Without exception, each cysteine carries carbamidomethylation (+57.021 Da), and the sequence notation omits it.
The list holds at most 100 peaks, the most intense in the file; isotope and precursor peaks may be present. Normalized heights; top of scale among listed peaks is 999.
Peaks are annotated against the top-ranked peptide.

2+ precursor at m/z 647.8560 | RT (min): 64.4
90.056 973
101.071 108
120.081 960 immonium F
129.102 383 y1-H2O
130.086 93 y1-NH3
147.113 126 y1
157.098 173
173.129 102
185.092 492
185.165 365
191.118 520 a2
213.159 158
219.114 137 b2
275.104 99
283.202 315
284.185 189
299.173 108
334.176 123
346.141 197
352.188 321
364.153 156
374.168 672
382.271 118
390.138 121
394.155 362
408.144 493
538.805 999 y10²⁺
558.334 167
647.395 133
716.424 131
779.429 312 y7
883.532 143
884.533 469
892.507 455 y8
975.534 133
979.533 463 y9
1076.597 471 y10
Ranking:
1. AFPSLDVFASLK	probable
Mods: none
Formula: C62H95N13O17
Error: +0.4 ppm
Explained intensity: 42%
Source protein: Cytochrome P450 family protein (MXAN_3943, Q1D5F0)
Position in protein: 233-244
Measured neutral mass: 1293.697 Da

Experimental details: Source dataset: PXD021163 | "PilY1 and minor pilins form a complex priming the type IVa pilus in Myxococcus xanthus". The sample was taken from Myxococcus xanthus DK 1622. Peptides were produced with trypsin as the protease. Analysis was carried out on Q Exactive.